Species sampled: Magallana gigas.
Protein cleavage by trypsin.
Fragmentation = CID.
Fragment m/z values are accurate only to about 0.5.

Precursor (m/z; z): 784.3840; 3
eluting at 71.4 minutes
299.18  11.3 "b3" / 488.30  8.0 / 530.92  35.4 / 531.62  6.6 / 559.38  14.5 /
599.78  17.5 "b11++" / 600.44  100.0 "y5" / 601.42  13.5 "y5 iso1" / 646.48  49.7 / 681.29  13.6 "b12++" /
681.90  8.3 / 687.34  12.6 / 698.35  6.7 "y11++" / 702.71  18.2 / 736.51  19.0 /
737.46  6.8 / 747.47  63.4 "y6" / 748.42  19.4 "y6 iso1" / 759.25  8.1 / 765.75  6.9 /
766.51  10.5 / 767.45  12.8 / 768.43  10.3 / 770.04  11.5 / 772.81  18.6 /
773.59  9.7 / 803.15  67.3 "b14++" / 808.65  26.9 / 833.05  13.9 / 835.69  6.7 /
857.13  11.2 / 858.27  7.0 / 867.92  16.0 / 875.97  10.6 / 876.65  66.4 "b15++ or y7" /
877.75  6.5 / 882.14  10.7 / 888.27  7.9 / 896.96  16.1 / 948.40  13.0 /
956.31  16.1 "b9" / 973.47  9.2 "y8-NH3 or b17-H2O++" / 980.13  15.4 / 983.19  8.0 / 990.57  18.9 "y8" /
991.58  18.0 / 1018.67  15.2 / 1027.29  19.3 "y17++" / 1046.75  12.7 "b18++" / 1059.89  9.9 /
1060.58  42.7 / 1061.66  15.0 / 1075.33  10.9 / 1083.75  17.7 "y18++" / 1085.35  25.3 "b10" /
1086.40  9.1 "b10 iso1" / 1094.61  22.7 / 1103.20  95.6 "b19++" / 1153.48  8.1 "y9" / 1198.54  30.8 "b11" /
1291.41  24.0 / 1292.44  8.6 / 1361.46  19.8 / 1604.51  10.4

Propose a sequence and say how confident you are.
NALAQETEVELYNEFPDQIK
Est. probability: 99%

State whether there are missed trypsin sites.
No, none.

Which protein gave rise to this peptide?
Ras-related protein Rab-7a (CGI_10001648, K1PZ08), residues 172 to 191.

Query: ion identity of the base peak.
The peak at m/z 600.44 comes from y5, that is, the last 5 residues (PDQIK), charge 1+.

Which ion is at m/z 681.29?
You are looking at b12++ at m/z 681.29, which corresponds to the first 12 residues (NALAQETEVELY), charge 2+.